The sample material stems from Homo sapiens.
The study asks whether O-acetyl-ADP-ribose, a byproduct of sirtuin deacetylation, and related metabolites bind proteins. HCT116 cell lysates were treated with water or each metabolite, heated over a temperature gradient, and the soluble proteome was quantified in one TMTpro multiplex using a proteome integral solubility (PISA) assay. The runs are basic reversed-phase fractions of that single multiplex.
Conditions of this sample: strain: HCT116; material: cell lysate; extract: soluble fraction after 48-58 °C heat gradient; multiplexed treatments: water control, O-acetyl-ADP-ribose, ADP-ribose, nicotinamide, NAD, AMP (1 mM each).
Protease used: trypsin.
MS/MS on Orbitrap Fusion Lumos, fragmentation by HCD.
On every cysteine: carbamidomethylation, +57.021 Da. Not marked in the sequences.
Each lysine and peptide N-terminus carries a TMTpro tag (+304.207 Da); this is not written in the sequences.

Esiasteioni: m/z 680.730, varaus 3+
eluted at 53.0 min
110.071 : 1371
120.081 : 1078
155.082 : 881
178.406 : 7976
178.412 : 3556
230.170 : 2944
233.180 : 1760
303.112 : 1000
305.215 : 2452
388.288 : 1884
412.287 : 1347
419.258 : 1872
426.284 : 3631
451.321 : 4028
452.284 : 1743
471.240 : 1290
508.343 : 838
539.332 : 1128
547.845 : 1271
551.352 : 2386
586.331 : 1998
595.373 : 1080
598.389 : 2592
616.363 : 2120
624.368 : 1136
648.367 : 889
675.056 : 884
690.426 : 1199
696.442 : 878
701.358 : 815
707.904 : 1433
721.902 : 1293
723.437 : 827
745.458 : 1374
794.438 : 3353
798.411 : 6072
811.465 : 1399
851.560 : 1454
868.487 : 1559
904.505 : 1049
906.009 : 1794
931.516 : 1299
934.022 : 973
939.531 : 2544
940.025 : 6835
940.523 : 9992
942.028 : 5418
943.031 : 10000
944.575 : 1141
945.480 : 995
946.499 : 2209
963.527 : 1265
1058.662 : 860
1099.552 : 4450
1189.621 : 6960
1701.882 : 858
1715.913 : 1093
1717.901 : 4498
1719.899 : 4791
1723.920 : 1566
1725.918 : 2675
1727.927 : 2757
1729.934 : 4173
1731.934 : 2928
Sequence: NKPEW(+31.99)FFK
Confidence: 90%
Monoisotopic mass: 2039.1662 Da; Bonds covered: 6 of 7; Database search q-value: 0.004; Protein: Glutathione S-transferase omega-1 (GSTO1, P78417); Observed mass: 2039.168 Da
Labelled peaks:
110.071 : 1371 unknown
120.081 : 1078 F immonium
155.082 : 881 unknown
178.406 : 7976 unknown
178.412 : 3556 unknown
230.170 : 2944 unknown
233.180 : 1760 unknown
303.112 : 1000 unknown
305.215 : 2452 intact tag
388.288 : 1884 unknown
412.287 : 1347 unknown
419.258 : 1872 b1+
426.284 : 3631 b2++
451.321 : 4028 y1+
452.284 : 1743 unknown
471.240 : 1290 unknown
508.343 : 838 unknown
539.332 : 1128 b4++
547.845 : 1271 unknown
551.352 : 2386 unknown
586.331 : 1998 unknown
595.373 : 1080 unknown
598.389 : 2592 y2+
616.363 : 2120 unknown
624.368 : 1136 unknown
648.367 : 889 b5++
675.056 : 884 precursor-NH3+++
690.426 : 1199 unknown
696.442 : 878 unknown
701.358 : 815 unknown
707.904 : 1433 unknown
721.902 : 1293 b6++
723.437 : 827 unknown
745.458 : 1374 y3+
794.438 : 3353 unknown
798.411 : 6072 unknown
811.465 : 1399 y7++
851.560 : 1454 b2+
868.487 : 1559 unknown
904.505 : 1049 unknown
906.009 : 1794 unknown
931.516 : 1299 unknown
934.022 : 973 unknown
939.531 : 2544 unknown
940.025 : 6835 unknown
940.523 : 9992 unknown
942.028 : 5418 unknown
943.031 : 10000 unknown
944.575 : 1141 unknown
945.480 : 995 unknown
946.499 : 2209 y4-NH3+
963.527 : 1265 y4+
1058.662 : 860 unknown
1099.552 : 4450 unknown
1189.621 : 6960 y6+
1701.882 : 858 unknown
1715.913 : 1093 unknown
1717.901 : 4498 unknown
1719.899 : 4791 unknown
1723.920 : 1566 unknown
1725.918 : 2675 unknown
1727.927 : 2757 unknown
1729.934 : 4173 unknown
1731.934 : 2928 unknown